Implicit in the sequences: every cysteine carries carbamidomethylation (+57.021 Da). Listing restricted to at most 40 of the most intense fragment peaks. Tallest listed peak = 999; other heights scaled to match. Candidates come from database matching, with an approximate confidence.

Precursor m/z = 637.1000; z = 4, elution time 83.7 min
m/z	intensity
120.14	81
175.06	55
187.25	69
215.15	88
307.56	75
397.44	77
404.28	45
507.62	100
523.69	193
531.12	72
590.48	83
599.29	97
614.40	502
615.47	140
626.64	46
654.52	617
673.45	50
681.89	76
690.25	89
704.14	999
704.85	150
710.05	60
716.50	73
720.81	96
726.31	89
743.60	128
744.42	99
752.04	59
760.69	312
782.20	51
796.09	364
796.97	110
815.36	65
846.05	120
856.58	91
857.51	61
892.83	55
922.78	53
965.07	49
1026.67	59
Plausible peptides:
1. RVEVGDHVTADQVLAVLEPLTQR, 0.99
PTMs: none
Molecular formula: C110H185N33O36
Error: +1.9 ppm
Matched intensity: 67%
Order not fixed by the main ion series: R1-H7, V8-D11, P19-L20, T21-Q22
Peak annotations: 175.06 y1, 397.44 b7^2, 404.28 y3, 507.62 b14^3, 531.12 b15^3, 590.48 b11^2, 614.40 y5, 615.47 y5 13C, 654.52 b12^2, 704.14 b13^2, 726.31 y6-NH3, 743.60 y6, 760.69 b14^2, 796.09 b15^2, 856.58 y7, 857.51 y7 13C, 1026.67 y9

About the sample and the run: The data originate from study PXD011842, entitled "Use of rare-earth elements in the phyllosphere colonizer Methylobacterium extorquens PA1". The sample was prepared from Methylorubrum extorquens PA1. Recorded for this sample: strain: PA1; material: bacterial cells. Proteolysis: trypsin. Data were collected with HCD fragmentation on Orbitrap Fusion. Fragment masses are of low resolution, good to about 0.5 m/z.